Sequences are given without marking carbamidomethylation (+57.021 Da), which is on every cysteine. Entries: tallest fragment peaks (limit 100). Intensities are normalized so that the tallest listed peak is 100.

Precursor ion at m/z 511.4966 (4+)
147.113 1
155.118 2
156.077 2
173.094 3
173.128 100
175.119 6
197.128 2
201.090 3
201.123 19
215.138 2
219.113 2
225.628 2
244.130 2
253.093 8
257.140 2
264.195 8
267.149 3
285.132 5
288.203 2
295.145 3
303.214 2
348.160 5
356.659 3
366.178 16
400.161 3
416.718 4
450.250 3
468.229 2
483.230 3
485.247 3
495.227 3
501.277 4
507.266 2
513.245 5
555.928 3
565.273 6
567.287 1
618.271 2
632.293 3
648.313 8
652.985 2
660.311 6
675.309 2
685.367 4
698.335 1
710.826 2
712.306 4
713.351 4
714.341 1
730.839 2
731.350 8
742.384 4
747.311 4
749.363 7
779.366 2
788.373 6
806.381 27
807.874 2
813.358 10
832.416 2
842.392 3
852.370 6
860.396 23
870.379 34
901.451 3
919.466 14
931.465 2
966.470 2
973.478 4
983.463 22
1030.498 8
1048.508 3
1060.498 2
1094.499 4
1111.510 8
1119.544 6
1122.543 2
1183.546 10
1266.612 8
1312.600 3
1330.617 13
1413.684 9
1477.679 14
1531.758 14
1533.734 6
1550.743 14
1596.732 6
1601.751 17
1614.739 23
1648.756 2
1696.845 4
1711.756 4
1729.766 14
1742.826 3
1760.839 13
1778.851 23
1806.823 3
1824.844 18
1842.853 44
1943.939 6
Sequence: SLLDHFFAELGTM[Oxidation]DM[Oxidation]KR
P(correct): 0.99
Alternatives: n/a
Mods: oxidation on M13 and oxidation on M15 | Molecular formula: C89H139N23O28S2 | Precursor error: -1.4 ppm | Matched intensity: 71% | Cleavages seen: 15 of 16 | Observed mass: 2041.957 Da | Order taken from the database: S1-L2
Peak labels: [(175.119, "y_1"), (303.214, "y_2"), (450.250, "y_3"), (225.628, "y_3²⁺"), (565.273, "y_4"), (712.306, "y_5"), (356.659, "y_5²⁺"), (813.358, "y_6"), (870.379, "y_7"), (983.463, "y_8"), (1183.546, "y_10"), (1330.617, "y_11"), (1477.679, "y_12"), (1614.739, "y_13"), (807.874, "y_13²⁺"), (1729.766, "y_14"), (1842.853, "y_15"), (201.123, "b_2"), (931.465, "b_8"), (1060.498, "b_9"), (501.277, "y_4-CH4SO"), (648.313, "y_5-CH4SO"), (749.363, "y_6-CH4SO"), (806.381, "y_7-CH4SO"), (852.370, "y_7-H2O"), (919.466, "y_8-CH4SO"), (483.230, "y_8-H2O²⁺"), (1048.508, "y_9-CH4SO"), (1094.499, "y_9-H2O"), (1119.544, "y_10-CH4SO"), (1266.612, "y_11-CH4SO"), (1312.600, "y_11-H2O"), (1413.684, "y_12-CH4SO"), (1550.743, "y_13-CH4SO"), (1596.732, "y_13-H2O"), (1711.756, "y_14-H2O"), (1778.851, "y_15-CH4SO"), (1824.844, "y_15-H2O"), (730.839, "b_13-H2O²⁺"), (173.128, "a_2"), (219.113, "int. FA"), (253.093, "int. DH"), (257.140, "int. HF-CO"), (267.149, "int. FF-CO"), (285.132, "int. HF"), (295.145, "int. FF"), (366.178, "int. LDH"), (400.161, "int. DHF"), (495.227, "int. FFAE"), (513.245, "int. LDHF")]

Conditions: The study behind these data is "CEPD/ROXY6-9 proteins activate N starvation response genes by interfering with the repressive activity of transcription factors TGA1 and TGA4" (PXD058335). The sample was taken from Arabidopsis thaliana. Digestion was done with trypsin. For these measurements the instrument was Q Exactive HF. Fragment m/z values are singly charged equivalents where a charge could be assigned, and as recorded otherwise.